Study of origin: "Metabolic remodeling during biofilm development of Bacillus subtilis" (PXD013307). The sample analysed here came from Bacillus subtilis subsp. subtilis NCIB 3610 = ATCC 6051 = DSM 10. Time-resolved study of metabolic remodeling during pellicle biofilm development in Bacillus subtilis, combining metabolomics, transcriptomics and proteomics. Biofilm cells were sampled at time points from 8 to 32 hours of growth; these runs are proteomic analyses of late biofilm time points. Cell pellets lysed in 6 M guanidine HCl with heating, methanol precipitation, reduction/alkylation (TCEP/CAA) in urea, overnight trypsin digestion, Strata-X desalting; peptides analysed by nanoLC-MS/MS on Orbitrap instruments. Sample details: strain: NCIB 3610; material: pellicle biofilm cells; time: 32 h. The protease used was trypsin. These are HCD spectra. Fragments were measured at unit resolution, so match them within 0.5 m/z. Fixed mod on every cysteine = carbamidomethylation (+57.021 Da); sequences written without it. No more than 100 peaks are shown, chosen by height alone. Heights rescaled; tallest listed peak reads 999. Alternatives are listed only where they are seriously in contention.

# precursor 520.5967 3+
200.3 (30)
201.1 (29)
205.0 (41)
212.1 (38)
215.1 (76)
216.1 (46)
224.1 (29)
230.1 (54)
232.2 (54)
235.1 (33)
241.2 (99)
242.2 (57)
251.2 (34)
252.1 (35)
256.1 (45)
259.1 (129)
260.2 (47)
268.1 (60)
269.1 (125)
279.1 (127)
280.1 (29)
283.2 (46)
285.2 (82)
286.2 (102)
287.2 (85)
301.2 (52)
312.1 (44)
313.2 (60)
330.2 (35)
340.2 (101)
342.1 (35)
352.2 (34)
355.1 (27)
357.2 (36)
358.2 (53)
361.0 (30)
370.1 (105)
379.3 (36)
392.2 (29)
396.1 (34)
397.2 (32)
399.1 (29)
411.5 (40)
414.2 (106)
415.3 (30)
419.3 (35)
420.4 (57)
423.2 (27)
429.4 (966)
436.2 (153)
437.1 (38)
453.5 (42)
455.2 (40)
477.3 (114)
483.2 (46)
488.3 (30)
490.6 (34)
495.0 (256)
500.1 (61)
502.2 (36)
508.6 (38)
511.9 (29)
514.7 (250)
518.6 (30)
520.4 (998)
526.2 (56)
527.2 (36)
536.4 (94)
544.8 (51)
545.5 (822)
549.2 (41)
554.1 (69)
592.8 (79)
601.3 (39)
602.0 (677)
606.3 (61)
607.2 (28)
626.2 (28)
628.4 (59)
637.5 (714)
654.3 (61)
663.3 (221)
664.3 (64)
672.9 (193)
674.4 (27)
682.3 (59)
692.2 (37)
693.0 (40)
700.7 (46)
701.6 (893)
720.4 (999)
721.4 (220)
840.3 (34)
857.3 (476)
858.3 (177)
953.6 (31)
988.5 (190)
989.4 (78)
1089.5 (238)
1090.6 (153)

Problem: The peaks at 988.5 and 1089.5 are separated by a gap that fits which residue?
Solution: Observed difference: 101.0. Matching residue: threonine (T). Residue mass: 101.0.

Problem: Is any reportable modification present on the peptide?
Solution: No, none to report.

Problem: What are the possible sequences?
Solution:
1. GTGAAITMHGGGLGFGR | 99%

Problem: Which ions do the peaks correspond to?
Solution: 232.2 -> y2; 259.1 -> a4; 269.1 -> b4-H2O; 340.2 -> b5-H2O; 358.2 -> b5; 379.3 -> y3; 429.4 -> y9²⁺; 436.2 -> y4; 437.1 -> y4 isotope; 495.0 -> y10²⁺; 514.7 -> parent-H2O³⁺; 536.4 -> y11-H2O²⁺; 545.5 -> y11²⁺; 549.2 -> y5; 602.0 -> y12²⁺; 606.3 -> y6; 607.2 -> y6 isotope; 637.5 -> y13²⁺; 663.3 -> y7; 664.3 -> y7 isotope; 672.9 -> y14²⁺; 701.6 -> y15²⁺; 720.4 -> y8; 721.4 -> y8 isotope; 857.3 -> y9; 858.3 -> y9 isotope; 988.5 -> y10; 989.4 -> y10 isotope; 1089.5 -> y11; 1090.6 -> y11 isotope